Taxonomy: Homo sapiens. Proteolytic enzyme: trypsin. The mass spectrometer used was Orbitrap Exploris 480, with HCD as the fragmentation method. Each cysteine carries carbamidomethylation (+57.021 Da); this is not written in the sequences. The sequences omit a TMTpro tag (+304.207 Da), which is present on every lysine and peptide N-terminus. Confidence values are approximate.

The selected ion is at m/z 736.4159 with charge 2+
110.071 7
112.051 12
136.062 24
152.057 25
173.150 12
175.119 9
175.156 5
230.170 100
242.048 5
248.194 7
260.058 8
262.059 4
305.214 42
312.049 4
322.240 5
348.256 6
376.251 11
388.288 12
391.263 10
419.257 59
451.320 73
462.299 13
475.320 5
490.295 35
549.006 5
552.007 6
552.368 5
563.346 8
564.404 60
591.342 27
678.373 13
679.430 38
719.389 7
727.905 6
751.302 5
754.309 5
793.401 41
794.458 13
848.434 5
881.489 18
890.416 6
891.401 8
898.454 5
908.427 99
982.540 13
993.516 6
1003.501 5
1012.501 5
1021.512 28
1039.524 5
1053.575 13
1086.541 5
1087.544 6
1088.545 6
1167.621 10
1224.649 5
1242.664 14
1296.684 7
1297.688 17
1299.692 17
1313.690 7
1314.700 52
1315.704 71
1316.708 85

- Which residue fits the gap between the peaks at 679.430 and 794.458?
  Observed difference: 115.028. Matching residue: aspartate (D). Residue mass: 115.027.

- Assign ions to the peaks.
  305.214,cleaved tag
391.263,a1
419.257,b1
451.320,y1
462.299,a2
490.295,b2
563.346,a3
564.404,y2
591.342,b3
678.373,b4
679.430,y3
727.905,prec-NH3 2+
793.401,b5
794.458,y4
881.489,y5
890.416,b6-H2O
891.401,b6-NH3
908.427,b6
982.540,y6
993.516,a7
1003.501,b7-H2O
1021.512,b7
1053.575,y7

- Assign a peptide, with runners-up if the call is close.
  * NATSDDIK (confidence 0.99)